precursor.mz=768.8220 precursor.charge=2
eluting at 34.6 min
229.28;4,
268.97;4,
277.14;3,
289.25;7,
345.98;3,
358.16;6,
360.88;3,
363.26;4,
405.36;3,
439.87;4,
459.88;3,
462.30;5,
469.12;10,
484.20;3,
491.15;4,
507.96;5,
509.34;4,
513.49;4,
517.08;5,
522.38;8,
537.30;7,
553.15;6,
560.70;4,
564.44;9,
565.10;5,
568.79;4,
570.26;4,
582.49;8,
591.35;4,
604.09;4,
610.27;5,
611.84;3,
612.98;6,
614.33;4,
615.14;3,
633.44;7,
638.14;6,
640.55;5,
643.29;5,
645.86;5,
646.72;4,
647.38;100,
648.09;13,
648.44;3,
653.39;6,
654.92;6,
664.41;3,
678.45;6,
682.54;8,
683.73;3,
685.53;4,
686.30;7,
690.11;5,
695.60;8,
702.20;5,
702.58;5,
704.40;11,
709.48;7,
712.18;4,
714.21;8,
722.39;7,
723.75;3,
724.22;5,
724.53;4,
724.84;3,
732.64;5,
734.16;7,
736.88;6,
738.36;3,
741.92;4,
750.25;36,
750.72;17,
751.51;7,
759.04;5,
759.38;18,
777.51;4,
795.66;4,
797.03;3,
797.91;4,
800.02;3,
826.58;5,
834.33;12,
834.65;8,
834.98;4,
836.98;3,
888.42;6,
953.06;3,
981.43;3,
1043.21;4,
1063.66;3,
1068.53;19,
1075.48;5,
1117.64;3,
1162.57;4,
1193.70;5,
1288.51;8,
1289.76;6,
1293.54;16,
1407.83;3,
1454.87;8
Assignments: 405.36 y3 +EEK, 462.30 y4 +G, 591.35 y5 +E, 648.09 y6 +G, 834.33 y8 +GE, 981.43 y9 +F, 1068.53 y10 +S, 1293.54 y12 +PQ, 647.38 y12^2+, 469.12 b4, 1075.48 b10, 759.38 y7-H2O, 686.30 b6-NH3
Interpretation: NEPQSFGEGEGEEK
Conf.: very strong, 99%
Mods: none
Molecular formula: C63H93N17O28
Calculated monoisotopic mass: 1535.6376 Da
Error: -5.3 ppm
Backbone bonds with an ion: 8 of 13
Precursor neutral mass: 1535.629 Da
Stretches of unproven order: N1-E2, P3-Q4, G7-E8, E12-K14

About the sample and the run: The sample material stems from Prymnesium parvum. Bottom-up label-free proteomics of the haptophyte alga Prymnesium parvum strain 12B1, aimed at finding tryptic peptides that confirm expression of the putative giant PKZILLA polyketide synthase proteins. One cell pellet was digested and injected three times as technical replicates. The sample: strain: 12B1; material: lyophilized cell pellet; extract: tryptic peptides (urea/SDS lysate). enzyme=trypsin. The measurements used Orbitrap Fusion as the mass spectrometer and CID for fragmentation. Fragment masses are of low resolution, good to about 0.5 m/z.